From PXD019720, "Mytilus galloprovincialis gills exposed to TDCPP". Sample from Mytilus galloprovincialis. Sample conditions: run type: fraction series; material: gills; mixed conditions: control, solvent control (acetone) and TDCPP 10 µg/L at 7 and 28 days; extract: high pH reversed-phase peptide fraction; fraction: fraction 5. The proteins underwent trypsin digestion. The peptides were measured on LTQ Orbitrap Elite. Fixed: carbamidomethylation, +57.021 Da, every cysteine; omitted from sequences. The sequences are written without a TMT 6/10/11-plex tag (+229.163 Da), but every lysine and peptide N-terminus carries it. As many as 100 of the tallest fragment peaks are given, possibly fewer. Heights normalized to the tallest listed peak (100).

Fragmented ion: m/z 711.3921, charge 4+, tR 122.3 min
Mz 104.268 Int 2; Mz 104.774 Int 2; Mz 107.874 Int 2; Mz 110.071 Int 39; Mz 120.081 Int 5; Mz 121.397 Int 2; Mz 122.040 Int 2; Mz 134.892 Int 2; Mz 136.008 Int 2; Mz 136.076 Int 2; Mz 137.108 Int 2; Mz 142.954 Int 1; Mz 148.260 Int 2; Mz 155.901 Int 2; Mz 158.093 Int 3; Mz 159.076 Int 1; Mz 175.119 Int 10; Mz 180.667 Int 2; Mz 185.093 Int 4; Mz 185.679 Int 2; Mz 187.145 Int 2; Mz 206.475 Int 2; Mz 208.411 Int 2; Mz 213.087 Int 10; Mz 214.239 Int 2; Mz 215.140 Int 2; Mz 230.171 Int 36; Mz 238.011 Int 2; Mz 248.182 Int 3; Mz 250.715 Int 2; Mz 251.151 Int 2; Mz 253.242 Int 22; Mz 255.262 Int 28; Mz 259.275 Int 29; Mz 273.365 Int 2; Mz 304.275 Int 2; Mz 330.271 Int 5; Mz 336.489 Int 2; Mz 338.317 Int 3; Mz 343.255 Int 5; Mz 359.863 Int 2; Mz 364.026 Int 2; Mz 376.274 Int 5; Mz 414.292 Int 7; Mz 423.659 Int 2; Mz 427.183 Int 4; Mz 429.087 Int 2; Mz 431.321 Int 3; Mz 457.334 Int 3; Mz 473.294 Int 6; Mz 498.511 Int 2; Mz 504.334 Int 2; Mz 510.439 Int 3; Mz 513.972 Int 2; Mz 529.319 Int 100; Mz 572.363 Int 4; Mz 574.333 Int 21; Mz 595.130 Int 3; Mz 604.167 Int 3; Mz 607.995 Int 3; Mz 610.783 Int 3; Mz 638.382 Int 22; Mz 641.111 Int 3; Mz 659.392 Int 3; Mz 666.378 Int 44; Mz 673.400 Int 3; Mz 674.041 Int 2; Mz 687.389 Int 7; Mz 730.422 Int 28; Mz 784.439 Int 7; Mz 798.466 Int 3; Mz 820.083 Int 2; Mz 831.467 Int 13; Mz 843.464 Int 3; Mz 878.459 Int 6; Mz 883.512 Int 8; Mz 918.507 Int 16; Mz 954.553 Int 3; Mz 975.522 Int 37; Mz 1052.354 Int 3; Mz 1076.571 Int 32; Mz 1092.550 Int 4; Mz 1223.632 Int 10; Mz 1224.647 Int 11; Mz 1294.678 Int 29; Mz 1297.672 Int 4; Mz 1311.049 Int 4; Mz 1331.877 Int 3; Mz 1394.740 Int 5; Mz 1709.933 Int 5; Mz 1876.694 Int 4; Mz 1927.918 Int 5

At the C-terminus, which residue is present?
Arginine, written R.

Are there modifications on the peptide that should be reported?
Nope.

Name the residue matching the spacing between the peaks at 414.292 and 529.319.
Between the peaks lies a gap of 115.027, matching aspartate (D), for which the residue mass is 115.027.

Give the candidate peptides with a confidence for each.
LADHPDVDKVAFTGSTGVGQTLR
Chance of being right: 0.99
Close rivals: n/a

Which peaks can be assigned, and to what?
110.07 -> imm H, 120.08 -> imm F, 158.09 -> y1-17, 159.08 -> TG internal, 175.12 -> y1, 185.09 -> PD-28 internal, 187.15 -> TL-28 internal, 213.09 -> PD internal, 215.14 -> TL internal, 230.17 -> tag ion, 343.26 -> b1, 414.29 -> b2, 427.18 -> PDVD internal, 457.33 -> KV internal, 473.29 -> DK internal, 529.32 -> b3, 572.36 -> VDK internal, 574.33 -> y5, 638.38 -> a4, 666.38 -> b4, 673.40 -> y6, 687.39 -> DVDK internal, 730.42 -> y7, 784.44 -> PDVDK internal, 831.47 -> y8, 878.46 -> b6, 883.51 -> PDVDKV internal, 918.51 -> y9, 975.52 -> y10, 1076.57 -> y11, 1092.55 -> b8, 1223.63 -> y12, 1294.68 -> y13

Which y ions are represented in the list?
y1, y5, y6, y7, y8, y9, y10, y11, y12 and y13.

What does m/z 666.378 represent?
m/z 666.378 represents b4, namely the first 4 residues (LADH), charge 1+.

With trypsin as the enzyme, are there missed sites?
Number missed: 1, directly after K9.